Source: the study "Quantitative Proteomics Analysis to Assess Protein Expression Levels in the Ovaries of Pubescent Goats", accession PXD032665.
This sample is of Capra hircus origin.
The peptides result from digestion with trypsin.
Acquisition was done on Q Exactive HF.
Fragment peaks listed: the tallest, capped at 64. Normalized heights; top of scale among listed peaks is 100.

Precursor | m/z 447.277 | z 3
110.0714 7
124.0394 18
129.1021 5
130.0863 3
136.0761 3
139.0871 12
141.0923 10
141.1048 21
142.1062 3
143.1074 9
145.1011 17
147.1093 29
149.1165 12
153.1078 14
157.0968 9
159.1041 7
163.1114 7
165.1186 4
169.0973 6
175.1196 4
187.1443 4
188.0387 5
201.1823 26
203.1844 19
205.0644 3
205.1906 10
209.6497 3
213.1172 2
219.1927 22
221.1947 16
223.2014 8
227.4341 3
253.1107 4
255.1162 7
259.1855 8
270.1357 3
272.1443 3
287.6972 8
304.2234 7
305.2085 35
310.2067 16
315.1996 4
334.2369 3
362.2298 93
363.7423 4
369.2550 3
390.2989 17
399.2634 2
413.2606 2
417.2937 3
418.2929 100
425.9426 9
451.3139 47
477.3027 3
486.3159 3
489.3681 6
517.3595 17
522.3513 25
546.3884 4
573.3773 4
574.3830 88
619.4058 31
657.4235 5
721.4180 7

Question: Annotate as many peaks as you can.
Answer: 451.3139 -> y1+, 522.3513 -> y2+, 619.4058 -> y3+, 310.2067 -> y3++, 418.2929 -> b1+, 517.3595 -> b2+, 574.3830 -> b3+, 721.4180 -> b4+, 657.4235 -> b4-CH4SO+, 390.2989 -> a1+, 489.3681 -> a2+, 546.3884 -> a3+, 425.9426 -> precursor-CH4SO+++, 129.1021 -> internal VG-CO, 157.0968 -> internal VG, 169.0973 -> internal PA, 205.0644 -> internal GM[+15.9949], 305.2085 -> cleaved tag

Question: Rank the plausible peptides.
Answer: [+304.2054]-LVGM[+15.9949]PAK[+304.2054]
Probability: 0.99

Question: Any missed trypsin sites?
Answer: Missed sites: 0.

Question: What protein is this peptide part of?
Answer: Stress-70 protein, mitochondrial (HSPA9, A0A452FBM2), residues 100 to 106; the same sequence is also encoded elsewhere (other genes: 1).